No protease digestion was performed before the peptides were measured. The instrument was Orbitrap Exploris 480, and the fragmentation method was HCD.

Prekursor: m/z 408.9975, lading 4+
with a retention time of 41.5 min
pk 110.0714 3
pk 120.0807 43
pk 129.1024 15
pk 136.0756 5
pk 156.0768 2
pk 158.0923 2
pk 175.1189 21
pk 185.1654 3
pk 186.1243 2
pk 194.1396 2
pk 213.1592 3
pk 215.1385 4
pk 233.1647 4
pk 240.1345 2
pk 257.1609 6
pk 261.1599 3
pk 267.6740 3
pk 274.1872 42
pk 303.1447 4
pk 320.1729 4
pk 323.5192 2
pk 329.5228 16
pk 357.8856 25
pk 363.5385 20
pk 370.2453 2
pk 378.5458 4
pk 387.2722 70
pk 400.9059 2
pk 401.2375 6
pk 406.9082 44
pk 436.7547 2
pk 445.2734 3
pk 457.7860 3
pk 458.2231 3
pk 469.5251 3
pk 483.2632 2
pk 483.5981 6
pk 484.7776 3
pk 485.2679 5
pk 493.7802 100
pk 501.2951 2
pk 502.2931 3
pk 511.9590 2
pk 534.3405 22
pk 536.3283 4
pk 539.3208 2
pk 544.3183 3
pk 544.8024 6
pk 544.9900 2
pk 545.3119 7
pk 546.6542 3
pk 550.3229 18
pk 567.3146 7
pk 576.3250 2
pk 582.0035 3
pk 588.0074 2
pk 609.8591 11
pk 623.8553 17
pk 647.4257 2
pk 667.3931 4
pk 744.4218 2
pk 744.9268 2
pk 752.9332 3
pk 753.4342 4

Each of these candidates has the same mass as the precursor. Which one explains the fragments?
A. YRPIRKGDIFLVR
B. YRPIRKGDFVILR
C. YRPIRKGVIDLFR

Answer A: YRPIRKGDIFLVR.

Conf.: high, 99%
Ion assignments: 493.7802 -> b8²⁺, 387.2722 -> y3, 120.0807 -> Imm-F, 274.1872 -> y2, 534.3405 -> y4, 175.1189 -> y1, 550.3229 -> b9²⁺, 623.8553 -> b10²⁺, 329.5228 -> b8³⁺, 257.1609 -> y2-NH3, 401.2375 -> y7-H2O²⁺, 485.2679 -> b8-NH3²⁺, 136.0756 -> Imm-Y, 303.1447 -> b2-NH3, 320.1729 -> b2, 233.1647 -> int. IF-CO, 667.3931 -> int. PIRKGD, 185.1654 -> int. LV-CO, 213.1592 -> int. LV, 484.7776 -> b8-H2O²⁺, 267.6740 -> y4²⁺, 261.1599 -> int. IF, 158.0923 -> y1-NH3, 194.1396 -> y3²⁺, 647.4257 -> y5, 370.2453 -> y3-NH3, 186.1243 -> int. KG